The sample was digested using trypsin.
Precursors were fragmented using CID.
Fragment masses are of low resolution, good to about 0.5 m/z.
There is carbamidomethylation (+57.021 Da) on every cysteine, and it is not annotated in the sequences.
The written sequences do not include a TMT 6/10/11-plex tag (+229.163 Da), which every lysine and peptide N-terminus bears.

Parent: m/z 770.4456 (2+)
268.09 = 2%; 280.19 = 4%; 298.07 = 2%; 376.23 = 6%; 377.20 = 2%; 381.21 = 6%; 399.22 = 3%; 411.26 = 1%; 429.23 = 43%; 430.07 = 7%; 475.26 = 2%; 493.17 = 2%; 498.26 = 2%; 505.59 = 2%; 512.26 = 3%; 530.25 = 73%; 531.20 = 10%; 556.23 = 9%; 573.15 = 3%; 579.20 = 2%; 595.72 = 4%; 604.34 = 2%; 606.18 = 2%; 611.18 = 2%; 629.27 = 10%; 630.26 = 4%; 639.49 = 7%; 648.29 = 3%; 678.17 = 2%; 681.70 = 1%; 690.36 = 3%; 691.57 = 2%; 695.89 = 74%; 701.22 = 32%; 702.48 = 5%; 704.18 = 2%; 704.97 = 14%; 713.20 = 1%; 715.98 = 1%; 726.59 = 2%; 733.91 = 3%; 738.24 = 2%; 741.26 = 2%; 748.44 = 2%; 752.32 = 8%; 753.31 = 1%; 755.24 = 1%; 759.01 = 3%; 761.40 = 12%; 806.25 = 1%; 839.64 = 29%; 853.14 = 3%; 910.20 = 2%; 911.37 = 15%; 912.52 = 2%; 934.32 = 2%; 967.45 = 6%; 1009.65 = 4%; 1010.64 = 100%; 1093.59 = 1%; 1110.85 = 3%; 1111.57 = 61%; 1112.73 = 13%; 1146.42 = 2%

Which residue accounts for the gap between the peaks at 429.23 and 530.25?
Between the peaks lies a gap of 101.02, matching threonine (T), for which the residue mass is 101.05.

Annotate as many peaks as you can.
[(429.23, "y4"), (530.25, "y5 +T"), (629.27, "y6 +V"), (839.64, "y8 +PL"), (967.45, "y10 +GA"), (573.15, "b3 +EDV"), (701.22, "b5 +GA"), (911.37, "b7 +PL"), (1010.64, "b8 +V"), (1111.57, "b9 +T"), (512.26, "y5-H2O"), (611.18, "y6-H2O"), (556.23, "b3-NH3"), (761.40, "prec-H2O++"), (430.07, "y4 isotope"), (531.20, "y5 isotope"), (912.52, "b7 isotope"), (1112.73, "b9 isotope")]

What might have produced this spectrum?
EDVGAPLVTPSLL
Match confidence: 99%
Alternatives: nothing close

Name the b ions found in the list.
b3, b5, b7, b8 and b9.